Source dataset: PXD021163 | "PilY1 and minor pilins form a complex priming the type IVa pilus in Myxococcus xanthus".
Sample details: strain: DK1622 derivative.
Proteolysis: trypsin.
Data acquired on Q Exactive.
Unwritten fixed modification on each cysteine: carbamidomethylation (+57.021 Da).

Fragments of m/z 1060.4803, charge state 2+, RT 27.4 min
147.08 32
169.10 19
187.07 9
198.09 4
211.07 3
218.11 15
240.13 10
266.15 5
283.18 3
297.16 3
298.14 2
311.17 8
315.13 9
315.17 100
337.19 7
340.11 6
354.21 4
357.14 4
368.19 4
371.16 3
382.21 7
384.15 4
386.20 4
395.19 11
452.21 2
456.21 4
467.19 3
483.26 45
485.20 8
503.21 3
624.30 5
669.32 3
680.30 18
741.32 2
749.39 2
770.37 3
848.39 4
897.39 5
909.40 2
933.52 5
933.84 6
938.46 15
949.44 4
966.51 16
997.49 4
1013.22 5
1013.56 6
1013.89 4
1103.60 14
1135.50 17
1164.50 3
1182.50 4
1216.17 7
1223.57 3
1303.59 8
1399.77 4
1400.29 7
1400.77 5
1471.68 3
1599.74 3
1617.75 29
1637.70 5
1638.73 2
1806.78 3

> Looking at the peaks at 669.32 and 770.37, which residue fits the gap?
A difference of 101.05 is observed; it matches threonine (T), residue mass 101.05.

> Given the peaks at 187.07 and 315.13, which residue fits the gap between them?
The observed gap, 128.06, agrees with the residue mass of glutamine (Q), 128.06.

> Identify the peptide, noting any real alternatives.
{"GEQSTPPAEGGGNPATGEPAPAQ": 0.99}

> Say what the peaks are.
315.17 -> y(3), 483.26 -> y(5), 147.08 -> y(1), 1617.75 -> y(18), 169.10 -> int PA, 218.11 -> y(2), 938.46 -> y(10), 395.19 -> int PPAE, 240.13 -> int APA, 315.13 -> b(3), 187.07 -> b(2), 485.20 -> b(5)-H2O, 337.19 -> int PAPA, 266.15 -> int PPA, 1637.70 -> b(18), 897.39 -> b(9), 1182.50 -> b(13), 368.19 -> y(4)-H2O, 456.21 -> int PATGE, 386.20 -> y(4), 384.15 -> b(4)-H2O, 1223.57 -> y(14), 669.32 -> y(7), 503.21 -> b(5), 770.37 -> y(8), 297.16 -> y(3)-H2O, 1599.74 -> y(18)-H2O, 1164.50 -> b(13)-H2O, 298.14 -> y(3)-NH3, 452.21 -> int PPAEG